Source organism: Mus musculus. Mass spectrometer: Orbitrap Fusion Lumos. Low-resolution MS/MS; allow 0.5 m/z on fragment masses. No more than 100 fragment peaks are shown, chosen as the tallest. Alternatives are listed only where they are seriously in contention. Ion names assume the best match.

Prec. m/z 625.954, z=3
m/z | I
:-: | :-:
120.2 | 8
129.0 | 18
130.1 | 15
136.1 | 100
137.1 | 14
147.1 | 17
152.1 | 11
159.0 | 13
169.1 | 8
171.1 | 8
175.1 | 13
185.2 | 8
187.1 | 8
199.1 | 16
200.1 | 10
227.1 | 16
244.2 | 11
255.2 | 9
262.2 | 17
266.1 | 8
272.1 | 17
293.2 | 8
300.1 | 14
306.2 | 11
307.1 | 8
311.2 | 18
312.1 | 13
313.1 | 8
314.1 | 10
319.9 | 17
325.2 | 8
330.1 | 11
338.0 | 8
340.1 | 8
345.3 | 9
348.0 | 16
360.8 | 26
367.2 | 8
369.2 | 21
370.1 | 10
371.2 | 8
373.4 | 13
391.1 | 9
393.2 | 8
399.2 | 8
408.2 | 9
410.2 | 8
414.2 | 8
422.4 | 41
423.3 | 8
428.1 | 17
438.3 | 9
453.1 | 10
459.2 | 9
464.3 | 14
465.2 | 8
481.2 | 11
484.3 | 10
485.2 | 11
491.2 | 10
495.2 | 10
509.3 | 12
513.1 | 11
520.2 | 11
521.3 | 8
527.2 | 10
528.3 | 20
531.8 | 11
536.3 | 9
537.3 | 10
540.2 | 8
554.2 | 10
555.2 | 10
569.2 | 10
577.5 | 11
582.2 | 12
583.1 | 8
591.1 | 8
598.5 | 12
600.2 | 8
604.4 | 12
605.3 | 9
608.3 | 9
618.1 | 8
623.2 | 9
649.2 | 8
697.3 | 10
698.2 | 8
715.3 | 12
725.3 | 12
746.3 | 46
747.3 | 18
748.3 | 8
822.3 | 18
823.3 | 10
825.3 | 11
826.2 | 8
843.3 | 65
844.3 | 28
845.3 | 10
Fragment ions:
mz,ion
147.1,y1 +K
262.2,y2 +D
391.1,y3 +E
520.2,y4 +E
746.3,y6 +PE
843.3,y7 +P
422.4,y7++
300.1,b2 +WL
129.0,y1-H2O
244.2,y2-H2O
649.2,y5 or b5-H2O
747.3,y6 isotope
844.3,y7 isotope
Proposed sequence: WLAES[+79.9663]PVGLPPEEEDK
How sure: almost certain
Modified residues: phosphorylation on S5; Chemical formula: C81H123N18O31P; Calculated monoisotopic mass: 1874.8339 Da; Share of listed intensity explained: 23%; Protein match: Microtubule-associated protein 1A (Map1a, Q9QYR6); Residues: 1743-1758; Protein's organism: Mus musculus; Neutral mass: 1874.840 Da; Residues whose order the peaks leave open: W1-L2, A3-L9, P11-E12